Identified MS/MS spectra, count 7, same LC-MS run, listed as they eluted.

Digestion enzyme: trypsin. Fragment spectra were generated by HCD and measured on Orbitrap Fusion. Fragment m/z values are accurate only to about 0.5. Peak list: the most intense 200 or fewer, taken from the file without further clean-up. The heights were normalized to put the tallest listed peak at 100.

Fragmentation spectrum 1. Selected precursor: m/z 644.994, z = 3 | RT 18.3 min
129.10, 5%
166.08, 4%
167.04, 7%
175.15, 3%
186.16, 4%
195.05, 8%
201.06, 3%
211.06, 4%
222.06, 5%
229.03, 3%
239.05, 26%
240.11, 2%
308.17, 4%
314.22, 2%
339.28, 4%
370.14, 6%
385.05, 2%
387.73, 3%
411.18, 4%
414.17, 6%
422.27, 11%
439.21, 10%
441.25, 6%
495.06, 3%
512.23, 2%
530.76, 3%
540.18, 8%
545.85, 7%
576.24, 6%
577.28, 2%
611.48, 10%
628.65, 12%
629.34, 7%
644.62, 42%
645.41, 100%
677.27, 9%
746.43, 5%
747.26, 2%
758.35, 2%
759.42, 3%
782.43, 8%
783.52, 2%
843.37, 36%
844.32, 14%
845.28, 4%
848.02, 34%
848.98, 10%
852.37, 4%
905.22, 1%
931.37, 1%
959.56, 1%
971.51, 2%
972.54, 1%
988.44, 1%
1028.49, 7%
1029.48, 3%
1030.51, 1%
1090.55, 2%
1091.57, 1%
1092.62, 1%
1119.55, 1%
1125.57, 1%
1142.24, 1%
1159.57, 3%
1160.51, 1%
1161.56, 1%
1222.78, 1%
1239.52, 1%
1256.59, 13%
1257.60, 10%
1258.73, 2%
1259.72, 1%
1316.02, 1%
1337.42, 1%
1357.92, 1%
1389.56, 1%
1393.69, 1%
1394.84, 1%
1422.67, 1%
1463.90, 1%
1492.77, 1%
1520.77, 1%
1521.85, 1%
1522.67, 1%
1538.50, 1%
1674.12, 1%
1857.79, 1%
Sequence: THMAVHPMGKPAVTHYR
Estimated confidence: 99%
Bonds covered: 13 of 16
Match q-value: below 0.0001
Measured neutral mass: 1931.960 Da
Order taken from the database: A12-V13, T14-Y16
Explained peaks:
m/z 175.15: y1
m/z 211.06: a2
m/z 222.06: b2-NH3
m/z 239.05: b2
m/z 339.28: b6 2+
m/z 370.14: b3
m/z 387.73: b7 2+
m/z 422.27: y7 2+
m/z 441.25: b4
m/z 512.23: a5
m/z 540.18: b5
m/z 545.85: b10 2+
m/z 576.24: y4
m/z 577.28: y4 13C
m/z 611.48: y16 3+
m/z 628.65: y11 2+
m/z 677.27: b6
m/z 746.43: y6
m/z 747.26: y6 13C
m/z 782.43: y14 2+
m/z 843.37: y7
m/z 844.32: y7 13C
m/z 848.02: y15 2+
m/z 905.22: b8
m/z 971.51: y8
m/z 972.54: y8 13C
m/z 1028.49: y9
m/z 1029.48: y9 13C
m/z 1090.55: b10
m/z 1091.57: b10 13C
m/z 1159.57: y10
m/z 1160.51: y10 13C
m/z 1239.52: y11-NH3
m/z 1256.59: y11
m/z 1257.60: y11 13C
m/z 1393.69: y12
m/z 1492.77: y13

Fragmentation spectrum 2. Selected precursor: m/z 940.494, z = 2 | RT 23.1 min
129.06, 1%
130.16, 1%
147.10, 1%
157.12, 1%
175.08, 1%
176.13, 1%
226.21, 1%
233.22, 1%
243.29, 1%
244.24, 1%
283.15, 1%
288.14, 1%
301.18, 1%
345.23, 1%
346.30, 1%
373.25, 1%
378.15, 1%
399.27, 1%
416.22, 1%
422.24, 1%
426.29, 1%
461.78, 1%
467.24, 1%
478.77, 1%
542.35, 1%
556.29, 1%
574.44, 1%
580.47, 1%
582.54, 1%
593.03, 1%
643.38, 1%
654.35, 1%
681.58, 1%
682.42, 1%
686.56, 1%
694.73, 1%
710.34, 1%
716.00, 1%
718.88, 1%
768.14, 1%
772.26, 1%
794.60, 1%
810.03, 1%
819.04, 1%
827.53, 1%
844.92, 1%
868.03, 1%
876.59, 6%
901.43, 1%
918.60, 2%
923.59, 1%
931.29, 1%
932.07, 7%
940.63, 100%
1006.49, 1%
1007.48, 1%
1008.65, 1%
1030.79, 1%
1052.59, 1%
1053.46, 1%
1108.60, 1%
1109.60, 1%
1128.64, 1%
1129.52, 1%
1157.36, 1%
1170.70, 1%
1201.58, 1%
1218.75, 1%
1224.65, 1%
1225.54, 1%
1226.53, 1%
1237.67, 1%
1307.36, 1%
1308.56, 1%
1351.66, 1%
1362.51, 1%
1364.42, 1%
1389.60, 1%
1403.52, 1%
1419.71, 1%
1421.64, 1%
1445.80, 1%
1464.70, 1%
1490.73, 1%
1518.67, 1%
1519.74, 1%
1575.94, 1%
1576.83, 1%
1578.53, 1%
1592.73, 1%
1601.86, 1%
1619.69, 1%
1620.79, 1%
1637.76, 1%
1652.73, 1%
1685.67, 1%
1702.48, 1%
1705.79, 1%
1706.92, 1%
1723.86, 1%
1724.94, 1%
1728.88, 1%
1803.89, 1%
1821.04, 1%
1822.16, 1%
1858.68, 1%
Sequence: RMQLNEELRHEVTPK
Estimated confidence: 99%
Bonds covered: 8 of 14
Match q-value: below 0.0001
Measured neutral mass: 1878.973 Da
Order taken from the database: R1-N5, L8-R9, P14-K15
Explained peaks:
m/z 244.24: y2
m/z 345.23: y3
m/z 643.38: b5
m/z 654.35: b10 2+
m/z 710.34: y6
m/z 718.88: b11 2+
m/z 772.26: b6
m/z 819.04: b13 2+
m/z 901.43: b7
m/z 931.29: p-H2O 2+
m/z 1108.60: y9
m/z 1109.60: y9 13C
m/z 1170.70: b9

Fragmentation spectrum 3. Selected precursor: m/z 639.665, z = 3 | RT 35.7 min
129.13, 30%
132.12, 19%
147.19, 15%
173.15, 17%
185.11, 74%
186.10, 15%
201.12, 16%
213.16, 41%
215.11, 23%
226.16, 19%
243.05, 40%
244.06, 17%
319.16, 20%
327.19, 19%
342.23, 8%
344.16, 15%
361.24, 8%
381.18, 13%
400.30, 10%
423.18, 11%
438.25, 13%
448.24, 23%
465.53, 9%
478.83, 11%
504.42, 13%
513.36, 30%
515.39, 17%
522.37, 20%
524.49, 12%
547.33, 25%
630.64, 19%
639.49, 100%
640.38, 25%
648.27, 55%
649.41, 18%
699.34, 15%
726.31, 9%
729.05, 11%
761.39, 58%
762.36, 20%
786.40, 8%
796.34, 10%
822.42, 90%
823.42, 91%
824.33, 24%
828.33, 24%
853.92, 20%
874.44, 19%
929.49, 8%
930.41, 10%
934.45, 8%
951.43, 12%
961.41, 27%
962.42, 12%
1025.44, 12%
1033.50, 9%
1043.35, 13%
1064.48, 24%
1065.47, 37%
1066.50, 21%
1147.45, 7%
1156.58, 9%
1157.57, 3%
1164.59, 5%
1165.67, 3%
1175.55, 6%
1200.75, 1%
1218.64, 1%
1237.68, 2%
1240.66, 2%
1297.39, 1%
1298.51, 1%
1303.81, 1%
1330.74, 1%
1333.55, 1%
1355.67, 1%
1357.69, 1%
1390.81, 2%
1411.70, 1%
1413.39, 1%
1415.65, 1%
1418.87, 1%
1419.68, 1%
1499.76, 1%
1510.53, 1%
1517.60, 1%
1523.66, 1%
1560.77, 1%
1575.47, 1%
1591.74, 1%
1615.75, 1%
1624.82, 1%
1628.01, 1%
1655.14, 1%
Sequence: VGDKVEAEQSLITVEGDK
Estimated confidence: 99%
Bonds covered: 11 of 17
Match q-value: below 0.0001
Measured neutral mass: 1915.973 Da
Order taken from the database: V1-D3, V5-A7, E8-Q9, G16-D17
Explained peaks:
m/z 129.13: a2 or y1-H2O
m/z 147.19: y1
m/z 319.16: y3
m/z 381.18: y7 2+
m/z 400.30: b4
m/z 448.24: y4
m/z 478.83: b9 2+
m/z 513.36: b10-H2O 2+
m/z 522.37: b10 2+
m/z 547.33: y5
m/z 648.27: y6
m/z 649.41: y6 13C
m/z 699.34: b7
m/z 726.31: b14-H2O 2+
m/z 761.39: y7
m/z 762.36: y7 13C
m/z 823.42: y15 2+
m/z 828.33: b8 or b16 2+
m/z 874.44: y8
m/z 961.41: y9
m/z 962.42: y9 13C
m/z 1025.44: b10-H2O
m/z 1043.35: b10
m/z 1156.58: b11
m/z 1157.57: b11 13C
m/z 1218.64: y11

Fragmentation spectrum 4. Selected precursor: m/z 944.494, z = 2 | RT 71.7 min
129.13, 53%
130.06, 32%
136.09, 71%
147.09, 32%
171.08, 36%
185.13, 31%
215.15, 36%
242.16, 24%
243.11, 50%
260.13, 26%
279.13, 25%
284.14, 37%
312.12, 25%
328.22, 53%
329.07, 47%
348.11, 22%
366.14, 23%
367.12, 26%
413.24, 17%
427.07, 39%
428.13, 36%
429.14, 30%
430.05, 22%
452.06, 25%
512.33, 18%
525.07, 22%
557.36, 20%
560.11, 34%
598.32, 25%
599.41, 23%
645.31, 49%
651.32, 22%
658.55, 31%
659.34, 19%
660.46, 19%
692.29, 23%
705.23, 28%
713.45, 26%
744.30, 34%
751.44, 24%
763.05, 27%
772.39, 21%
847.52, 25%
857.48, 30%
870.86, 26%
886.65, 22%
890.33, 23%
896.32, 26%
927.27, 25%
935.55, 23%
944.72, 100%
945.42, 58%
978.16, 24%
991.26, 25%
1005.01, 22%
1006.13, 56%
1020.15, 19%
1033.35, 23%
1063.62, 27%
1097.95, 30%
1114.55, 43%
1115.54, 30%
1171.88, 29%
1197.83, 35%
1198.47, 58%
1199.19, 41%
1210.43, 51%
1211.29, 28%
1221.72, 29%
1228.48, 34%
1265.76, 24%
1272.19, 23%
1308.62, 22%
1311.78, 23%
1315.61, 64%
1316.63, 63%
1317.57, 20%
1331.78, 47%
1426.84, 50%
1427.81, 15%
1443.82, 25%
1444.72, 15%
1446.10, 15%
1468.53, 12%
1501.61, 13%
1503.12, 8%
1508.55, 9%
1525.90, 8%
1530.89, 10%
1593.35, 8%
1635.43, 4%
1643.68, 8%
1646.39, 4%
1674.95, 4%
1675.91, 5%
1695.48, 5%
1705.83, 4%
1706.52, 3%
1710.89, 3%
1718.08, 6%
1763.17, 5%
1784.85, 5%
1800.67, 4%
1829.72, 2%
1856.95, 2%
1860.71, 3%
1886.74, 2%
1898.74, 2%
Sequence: (ac)-SESVQSNSAVLVHFTLK
Estimated confidence: 99%
Bonds covered: 10 of 16
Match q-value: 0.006
Measured neutral mass: 1886.973 Da
Order taken from the database: S1-S3, S8-V10, H13-T15
Explained peaks:
m/z 147.09: y1
m/z 242.16: y2-H2O
m/z 260.13: y2
m/z 427.07: b4-H2O
m/z 645.31: y5
m/z 658.55: y12 2+
m/z 660.46: b6
m/z 744.30: y6
m/z 772.39: y14 2+
m/z 857.48: y7
m/z 935.55: p-H2O 2+
m/z 1114.55: y10
m/z 1115.54: y10 13C
m/z 1228.48: y11
m/z 1315.61: y12
m/z 1316.63: y12 13C
m/z 1443.82: y13
m/z 1444.72: y13 13C
m/z 1525.90: y14-NH3

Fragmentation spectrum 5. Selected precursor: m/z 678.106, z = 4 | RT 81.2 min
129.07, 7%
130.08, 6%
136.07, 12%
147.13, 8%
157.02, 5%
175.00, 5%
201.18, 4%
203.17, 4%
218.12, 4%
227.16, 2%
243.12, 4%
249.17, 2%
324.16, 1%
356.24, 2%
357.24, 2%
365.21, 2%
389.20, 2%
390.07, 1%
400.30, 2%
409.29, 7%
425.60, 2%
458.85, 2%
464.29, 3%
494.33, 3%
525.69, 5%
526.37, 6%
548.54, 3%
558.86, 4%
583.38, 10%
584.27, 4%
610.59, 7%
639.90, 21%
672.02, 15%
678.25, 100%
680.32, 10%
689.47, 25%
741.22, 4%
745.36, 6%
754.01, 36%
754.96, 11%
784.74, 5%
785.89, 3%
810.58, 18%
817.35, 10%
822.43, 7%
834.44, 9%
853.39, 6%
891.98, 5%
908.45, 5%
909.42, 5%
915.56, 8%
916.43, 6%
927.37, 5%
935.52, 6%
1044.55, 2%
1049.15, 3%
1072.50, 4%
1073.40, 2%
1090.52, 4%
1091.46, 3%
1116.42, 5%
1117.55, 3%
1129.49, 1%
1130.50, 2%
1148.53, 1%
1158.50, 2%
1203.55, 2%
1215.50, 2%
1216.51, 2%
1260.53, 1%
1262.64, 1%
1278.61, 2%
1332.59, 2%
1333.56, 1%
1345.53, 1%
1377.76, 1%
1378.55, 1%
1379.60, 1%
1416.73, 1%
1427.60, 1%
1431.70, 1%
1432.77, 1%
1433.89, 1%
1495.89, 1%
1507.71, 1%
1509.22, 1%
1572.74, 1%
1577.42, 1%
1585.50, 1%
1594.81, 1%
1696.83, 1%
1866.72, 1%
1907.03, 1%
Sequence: ALYQHGAVSYLEVLDAERSLFATR
Estimated confidence: 99%
Bonds covered: 12 of 23
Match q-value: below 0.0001
Measured neutral mass: 2708.395 Da
Order taken from the database: A1-H5, G6-A7, A16-L20, F21-T23
Explained peaks:
m/z 136.07: immonium Y
m/z 175.00: y1
m/z 464.29: b9 2+
m/z 494.33: y4
m/z 525.69: y9 2+
m/z 583.38: y10 2+
m/z 639.90: y11 2+
m/z 689.47: y12 2+
m/z 741.22: b7
m/z 754.01: y13 2+
m/z 810.58: y14 2+
m/z 822.43: b8-H2O
m/z 891.98: y15 2+
m/z 909.42: b9-H2O
m/z 927.37: b9
m/z 935.52: y16 2+
m/z 1049.15: y19 2+
m/z 1072.50: b10-H2O
m/z 1073.40: b10-H2O 13C
m/z 1090.52: b10
m/z 1091.46: b10 13C
m/z 1148.53: y10-NH3
m/z 1203.55: b11
m/z 1260.53: y11-H2O
m/z 1278.61: y11
m/z 1332.59: b12
m/z 1333.56: b12 13C
m/z 1377.76: y12
m/z 1431.70: b13

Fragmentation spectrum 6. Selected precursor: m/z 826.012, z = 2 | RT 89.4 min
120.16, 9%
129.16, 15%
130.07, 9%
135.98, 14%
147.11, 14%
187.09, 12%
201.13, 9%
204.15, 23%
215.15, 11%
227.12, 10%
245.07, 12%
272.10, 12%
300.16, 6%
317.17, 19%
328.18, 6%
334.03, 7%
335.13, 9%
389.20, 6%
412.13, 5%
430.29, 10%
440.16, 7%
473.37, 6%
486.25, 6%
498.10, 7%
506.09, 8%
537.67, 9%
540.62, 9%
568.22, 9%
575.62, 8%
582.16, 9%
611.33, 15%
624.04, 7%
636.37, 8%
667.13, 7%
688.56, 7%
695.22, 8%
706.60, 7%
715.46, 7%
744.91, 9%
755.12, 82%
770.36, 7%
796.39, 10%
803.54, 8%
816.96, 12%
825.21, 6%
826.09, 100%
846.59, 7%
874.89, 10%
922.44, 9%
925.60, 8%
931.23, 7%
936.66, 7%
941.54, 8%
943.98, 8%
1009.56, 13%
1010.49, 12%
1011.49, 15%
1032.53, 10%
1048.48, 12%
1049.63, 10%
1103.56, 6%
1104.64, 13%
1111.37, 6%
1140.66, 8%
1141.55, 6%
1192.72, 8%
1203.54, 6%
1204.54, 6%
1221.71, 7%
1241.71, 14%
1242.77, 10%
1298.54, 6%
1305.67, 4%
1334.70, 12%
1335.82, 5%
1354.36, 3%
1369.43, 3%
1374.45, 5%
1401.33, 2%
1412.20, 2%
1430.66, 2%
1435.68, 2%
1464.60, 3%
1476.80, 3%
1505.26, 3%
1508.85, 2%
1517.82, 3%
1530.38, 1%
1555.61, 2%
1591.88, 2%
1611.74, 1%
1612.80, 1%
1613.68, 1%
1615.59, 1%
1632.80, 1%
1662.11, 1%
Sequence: AAPGITAKDIVLAIIGK
Estimated confidence: 99%
Bonds covered: 10 of 16
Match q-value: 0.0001
Measured neutral mass: 1650.009 Da
Order taken from the database: G4-I5, D9-A13
Explained peaks:
m/z 147.11: y1
m/z 187.09: y2-NH3
m/z 204.15: y2
m/z 300.16: y3-NH3
m/z 317.17: y3
m/z 430.29: y4
m/z 582.16: b7
m/z 611.33: b13 2+
m/z 706.60: y14 2+
m/z 755.12: y15 2+
m/z 816.96: p-H2O 2+
m/z 941.54: y9
m/z 1009.56: a11
m/z 1140.66: y11
m/z 1141.55: y11 13C
m/z 1203.54: b13-H2O
m/z 1221.71: b13
m/z 1241.71: y12
m/z 1242.77: y12 13C
m/z 1334.70: b14
m/z 1335.82: b14 13C
m/z 1430.66: b15-NH3
m/z 1476.80: a16
m/z 1508.85: y15

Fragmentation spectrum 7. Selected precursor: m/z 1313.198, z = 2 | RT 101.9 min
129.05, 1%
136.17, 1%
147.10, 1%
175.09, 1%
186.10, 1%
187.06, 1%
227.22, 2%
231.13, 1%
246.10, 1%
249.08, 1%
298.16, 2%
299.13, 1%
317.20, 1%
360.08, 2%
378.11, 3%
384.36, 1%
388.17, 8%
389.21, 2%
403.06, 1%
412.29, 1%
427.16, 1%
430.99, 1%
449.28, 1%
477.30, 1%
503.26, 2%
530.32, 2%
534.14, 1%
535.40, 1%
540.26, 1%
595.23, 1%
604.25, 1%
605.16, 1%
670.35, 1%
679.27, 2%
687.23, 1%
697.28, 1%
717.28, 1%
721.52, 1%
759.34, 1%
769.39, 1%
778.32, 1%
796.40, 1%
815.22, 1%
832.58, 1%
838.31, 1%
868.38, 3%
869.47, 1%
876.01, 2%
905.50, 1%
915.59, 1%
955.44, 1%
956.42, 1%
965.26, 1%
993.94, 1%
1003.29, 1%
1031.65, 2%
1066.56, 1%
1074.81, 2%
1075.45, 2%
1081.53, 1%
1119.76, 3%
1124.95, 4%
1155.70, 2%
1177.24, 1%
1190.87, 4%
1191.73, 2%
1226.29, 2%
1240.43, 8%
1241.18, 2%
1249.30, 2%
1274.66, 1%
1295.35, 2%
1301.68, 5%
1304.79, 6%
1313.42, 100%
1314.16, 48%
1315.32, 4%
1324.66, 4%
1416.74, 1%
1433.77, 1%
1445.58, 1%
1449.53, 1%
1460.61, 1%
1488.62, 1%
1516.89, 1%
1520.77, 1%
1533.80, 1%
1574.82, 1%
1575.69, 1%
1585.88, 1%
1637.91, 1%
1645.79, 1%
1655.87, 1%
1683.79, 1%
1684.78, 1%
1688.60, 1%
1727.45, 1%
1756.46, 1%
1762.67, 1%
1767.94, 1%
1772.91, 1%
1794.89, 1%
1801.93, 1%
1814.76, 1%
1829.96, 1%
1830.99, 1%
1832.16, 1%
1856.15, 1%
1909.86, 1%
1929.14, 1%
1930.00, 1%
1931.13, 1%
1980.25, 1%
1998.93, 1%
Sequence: FTEVGYVGKEVDSIIRDLTDAAVK
Estimated confidence: 99%
Bonds covered: 17 of 23
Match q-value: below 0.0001
Measured neutral mass: 2624.381 Da
Order taken from the database: F1-T2, K9-V11, S13-I15, R16-D17
Explained peaks:
m/z 129.05: y1-H2O
m/z 136.17: immonium Y
m/z 147.10: y1
m/z 231.13: b2-H2O
m/z 246.10: y2
m/z 249.08: b2
m/z 317.20: y3
m/z 360.08: b3-H2O
m/z 378.11: b3
m/z 388.17: y4
m/z 389.21: y4 13C
m/z 449.28: a4
m/z 477.30: b4
m/z 503.26: y5
m/z 534.14: b5
m/z 604.25: y6
m/z 679.27: b6-H2O
m/z 697.28: b6
m/z 717.28: y7
m/z 778.32: b7-H2O
m/z 796.40: b7
m/z 815.22: y8-NH3
m/z 915.59: y17 2+
m/z 965.26: y18 2+
m/z 1119.76: b20 2+
m/z 1124.95: y21 2+
m/z 1190.87: b22 2+
m/z 1240.43: b23 2+
m/z 1301.68: y12
m/z 1324.66: b12
m/z 1416.74: y13
m/z 1637.91: b15
m/z 1772.91: y16
m/z 1829.96: y17
m/z 1830.99: y17 13C
m/z 1929.14: y18
m/z 1930.00: y18 13C